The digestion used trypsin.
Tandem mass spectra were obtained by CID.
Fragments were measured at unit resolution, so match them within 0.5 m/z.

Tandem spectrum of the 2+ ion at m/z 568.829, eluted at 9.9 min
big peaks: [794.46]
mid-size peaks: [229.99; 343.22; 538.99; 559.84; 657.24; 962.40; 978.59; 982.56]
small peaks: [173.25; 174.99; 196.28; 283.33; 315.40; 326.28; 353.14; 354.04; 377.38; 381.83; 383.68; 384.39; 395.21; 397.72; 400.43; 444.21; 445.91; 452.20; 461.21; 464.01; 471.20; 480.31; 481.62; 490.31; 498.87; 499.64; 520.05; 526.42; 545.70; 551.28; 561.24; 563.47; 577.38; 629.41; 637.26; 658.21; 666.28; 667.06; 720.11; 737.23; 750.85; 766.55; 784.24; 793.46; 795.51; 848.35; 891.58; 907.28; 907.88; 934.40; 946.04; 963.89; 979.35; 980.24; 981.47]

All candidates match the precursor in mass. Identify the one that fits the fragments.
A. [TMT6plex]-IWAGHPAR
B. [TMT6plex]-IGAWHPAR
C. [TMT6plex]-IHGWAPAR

Answer: B, [TMT6plex]-IGAWHPAR.

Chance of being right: 99%
Marked peaks: y1 174.99, a1 315.40, y3-NH3 326.28, y3 or b1 343.22, b2 400.43, b3 471.20, y4 480.31, parent-H2O 2+ 559.84, a4 629.41, b4 657.24, b4 isotope 658.21, y5 666.28, y6 737.23, y7 or b5 794.46, b6 891.58, b7 962.40